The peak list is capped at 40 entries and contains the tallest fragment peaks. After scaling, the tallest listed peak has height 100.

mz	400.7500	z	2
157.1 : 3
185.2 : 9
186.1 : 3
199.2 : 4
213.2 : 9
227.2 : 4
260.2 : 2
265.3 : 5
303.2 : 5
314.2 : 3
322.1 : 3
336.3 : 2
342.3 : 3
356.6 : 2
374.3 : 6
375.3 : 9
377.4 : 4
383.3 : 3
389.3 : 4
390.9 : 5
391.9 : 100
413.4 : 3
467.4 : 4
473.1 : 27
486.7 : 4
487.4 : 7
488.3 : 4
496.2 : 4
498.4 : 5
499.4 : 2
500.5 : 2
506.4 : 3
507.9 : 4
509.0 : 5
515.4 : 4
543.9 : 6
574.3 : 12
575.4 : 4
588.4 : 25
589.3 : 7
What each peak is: 303.2 = y3 +GAR, 374.3 = y4 +A, 487.4 = y5 +I, 588.4 = y6 +T, 213.2 = b2 +VL, 314.2 = b3 +T, 498.4 = b5 +IA, 185.2 = a2, 391.9 = prec-18^2, 589.3 = y6+i
Top candidate: VLTIAGAR
Posterior probability: 95%
Modified residues: none | Share of listed intensity explained: 55% | Neutral mass: 799.485 Da

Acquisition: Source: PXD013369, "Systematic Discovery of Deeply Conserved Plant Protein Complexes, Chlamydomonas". Sampled organism(s): Chlamydomonas reinhardtii. Conditions of this sample: run type: fraction series; strain: UTEX 2337 (cell wall-less); material: whole cells; extract: nuclear extract (CelLytic PN kit); method: size exclusion fractionation (BioSep-SEC-s4000), Orbitrap Fusion; fraction: 34. Enzyme used for proteolysis: trypsin. The fragment scans are low resolution (about ±0.5 m/z).